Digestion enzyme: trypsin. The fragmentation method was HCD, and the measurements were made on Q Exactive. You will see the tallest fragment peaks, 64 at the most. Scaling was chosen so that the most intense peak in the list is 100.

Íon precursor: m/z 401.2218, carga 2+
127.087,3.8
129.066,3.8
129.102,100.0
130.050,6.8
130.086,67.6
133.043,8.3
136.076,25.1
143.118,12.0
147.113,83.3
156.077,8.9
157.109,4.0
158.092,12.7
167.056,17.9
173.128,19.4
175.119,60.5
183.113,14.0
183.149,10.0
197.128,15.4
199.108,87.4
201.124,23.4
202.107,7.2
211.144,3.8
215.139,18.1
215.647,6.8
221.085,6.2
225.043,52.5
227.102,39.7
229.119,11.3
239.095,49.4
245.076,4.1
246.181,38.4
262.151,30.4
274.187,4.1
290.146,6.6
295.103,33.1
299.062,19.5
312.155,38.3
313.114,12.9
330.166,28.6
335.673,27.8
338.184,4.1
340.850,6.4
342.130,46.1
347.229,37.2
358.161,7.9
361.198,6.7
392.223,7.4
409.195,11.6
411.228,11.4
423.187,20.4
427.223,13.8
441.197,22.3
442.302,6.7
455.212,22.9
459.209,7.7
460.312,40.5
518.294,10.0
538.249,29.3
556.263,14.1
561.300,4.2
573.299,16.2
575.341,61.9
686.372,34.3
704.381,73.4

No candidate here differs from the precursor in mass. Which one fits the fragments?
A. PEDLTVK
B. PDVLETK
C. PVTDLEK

A, i.e. PEDLTVK. Tally of matched b and y ions: 10 for A, 3 for B and 3 for C.

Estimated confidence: 0.99
Fragment annotation: 129.102 (y1-H2O) | 130.086 (y1-NH3) | 147.113 (y1) | 173.128 (internal TV-CO) | 183.113 (internal TV-H2O) | 197.128 (internal LT-H2O) | 199.108 (a2) | 201.124 (internal TV) | 215.139 (internal LT) | 227.102 (b2) | 229.119 (internal DL) | 245.076 (internal ED) | 246.181 (y2) | 312.155 (internal DLT-H2O) | 330.166 (internal DLT) | 342.130 (b3) | 347.229 (y3) | 358.161 (internal EDL) | 442.302 (y4-H2O) | 455.212 (b4) | 459.209 (internal EDLT) | 460.312 (y4) | 538.249 (b5-H2O) | 556.263 (b5) | 575.341 (y5) | 686.372 (y6-H2O) | 704.381 (y6)